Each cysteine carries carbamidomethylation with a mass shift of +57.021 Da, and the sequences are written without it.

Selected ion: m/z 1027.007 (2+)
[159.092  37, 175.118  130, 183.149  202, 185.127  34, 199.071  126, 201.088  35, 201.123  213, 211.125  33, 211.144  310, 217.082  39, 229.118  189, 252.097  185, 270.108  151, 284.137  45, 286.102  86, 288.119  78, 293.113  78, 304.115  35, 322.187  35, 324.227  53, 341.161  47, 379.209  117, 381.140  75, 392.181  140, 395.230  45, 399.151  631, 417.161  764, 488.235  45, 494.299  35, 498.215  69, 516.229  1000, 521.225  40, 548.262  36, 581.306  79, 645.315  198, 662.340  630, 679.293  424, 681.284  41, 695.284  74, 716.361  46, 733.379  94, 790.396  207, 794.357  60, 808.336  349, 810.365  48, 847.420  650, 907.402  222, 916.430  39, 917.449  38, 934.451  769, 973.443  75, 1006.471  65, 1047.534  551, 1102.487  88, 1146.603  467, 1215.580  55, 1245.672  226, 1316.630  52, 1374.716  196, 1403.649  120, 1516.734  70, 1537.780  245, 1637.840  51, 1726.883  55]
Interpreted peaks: {"175.12": "y1 +R", "322.19": "y2 +F", "379.21": "y3 +G", "662.34": "y5 +PW", "733.38": "y6 +A", "790.40": "y7 +G", "847.42": "y8 +G", "934.45": "y9 +S", "1047.53": "y10 +L", "1146.60": "y11 +V", "1245.67": "y12 +V", "1374.72": "y13 +E", "1537.78": "y14 +Y", "201.09": "b2 +(ac)-AS", "288.12": "b3 +S", "417.16": "b4 +E", "516.23": "b5 +V", "679.29": "b6 +Y", "808.34": "b7 +E", "907.40": "b8 +V", "1006.47": "b9 +V", "548.26": "y4-NH3", "645.32": "y5-NH3", "270.11": "b3-H2O", "399.15": "b4-H2O", "498.22": "b5-H2O", "488.24": "a5", "199.07": "internal-SE-H2O", "201.12": "internal-LS", "217.08": "internal-SE", "284.14": "internal-PW", "286.10": "internal-SSE-H2O", "293.11": "internal-YE", "304.12": "internal-SSE", "341.16": "internal-PWG", "392.18": "internal-EVY", "521.23": "internal-EVYE", "159.09": "imm. W"}
Likeliest peptide: (ac)-ASSEVYEVVLSGGAPWGFR, probability 99%
Formula: C94H137N23O29; Theoretical neutral mass: 2051.9953 Da; Bonds covered: 16 of 18; Precursor neutral mass: 2051.999 Da; Residues the ladder does not order: A1-S2, P15-W16
Probable co-eluting peptide: DLVPLISTLEYNDWFTK, 2+, precursor 1027.53. Ions: b2 229.12, y3 395.23, y4 581.31, y7 973.44, y8 1102.49, y11 1403.65, y12 1516.73

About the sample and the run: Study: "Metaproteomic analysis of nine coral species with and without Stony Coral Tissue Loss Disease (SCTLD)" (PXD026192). The sample: organism: Dichocoenia stokesii; material: coral nubbin (tissue with skeleton). Protease for the digest: trypsin. Tandem mass spectra were obtained on Orbitrap Fusion Lumos.